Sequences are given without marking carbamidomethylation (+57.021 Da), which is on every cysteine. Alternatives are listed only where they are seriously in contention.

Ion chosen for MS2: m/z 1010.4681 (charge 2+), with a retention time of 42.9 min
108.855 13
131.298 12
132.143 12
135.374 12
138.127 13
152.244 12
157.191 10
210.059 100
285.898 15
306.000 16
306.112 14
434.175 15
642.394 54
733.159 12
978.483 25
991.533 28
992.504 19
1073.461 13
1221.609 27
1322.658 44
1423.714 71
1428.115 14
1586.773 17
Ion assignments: 642.394: y5, 991.533: y8, 1221.609: y10, 1322.658: y11, 1423.714: y12, 1586.773: y13, 306.112: b3, 434.175: b4
Call: SAM[Oxidation]QYTTTEGYEPLREK
Confidence in the match: 0.90
Modifications: oxidation on M3
Formula: C86H134N22O32S
Precursor mass error: -1.9 ppm
Bonds covered: 7 of 16
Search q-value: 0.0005
Taxon: Clostridioides difficile
Neutral mass: 2018.922 Da

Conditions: The origin of the sample is Clostridioides difficile 630. The sample: strain: 630; material: spores; extract: total spore proteins, urea 8 M. The digesting enzyme was trypsin. The measurements used Q Exactive HF as the mass spectrometer and HCD for fragmentation.